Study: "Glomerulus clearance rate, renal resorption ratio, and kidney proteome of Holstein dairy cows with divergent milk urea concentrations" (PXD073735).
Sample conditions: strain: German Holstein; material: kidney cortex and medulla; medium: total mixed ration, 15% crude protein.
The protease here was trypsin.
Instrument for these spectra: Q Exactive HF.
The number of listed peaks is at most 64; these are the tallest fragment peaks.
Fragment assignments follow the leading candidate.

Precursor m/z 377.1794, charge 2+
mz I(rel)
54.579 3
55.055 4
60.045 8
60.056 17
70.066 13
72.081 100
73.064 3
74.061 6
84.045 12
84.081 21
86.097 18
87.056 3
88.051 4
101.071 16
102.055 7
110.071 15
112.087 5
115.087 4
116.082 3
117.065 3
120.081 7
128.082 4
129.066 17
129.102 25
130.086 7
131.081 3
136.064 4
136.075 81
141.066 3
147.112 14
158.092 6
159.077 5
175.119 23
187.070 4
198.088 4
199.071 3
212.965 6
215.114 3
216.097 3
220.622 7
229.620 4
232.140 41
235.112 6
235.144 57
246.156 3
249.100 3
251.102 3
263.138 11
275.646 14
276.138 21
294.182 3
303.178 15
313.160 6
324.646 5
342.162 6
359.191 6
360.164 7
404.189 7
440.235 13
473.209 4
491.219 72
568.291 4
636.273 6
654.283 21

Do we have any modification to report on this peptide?
No modification to report.

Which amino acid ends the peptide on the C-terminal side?
Arginine, symbol R.

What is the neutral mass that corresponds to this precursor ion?
752.344 Da, the result of (m/z minus 1.00728) times 2.

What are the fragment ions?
{"y1": 175.119, "y2": 232.140, "y4": 404.189, "y5": 491.219, "y6": 654.283, "b2": 263.138, "y1-17": 158.092, "y2-17": 215.114, "y5-18": 473.209, "y6-18": 636.273, "a2": 235.144, "internal YS": 251.102, "Imm-S": 60.045, "Imm-V": 72.081, "Imm-R-17": 112.087, "Imm-Y": 136.075}

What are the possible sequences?
VYSGDGR (prob. 98%)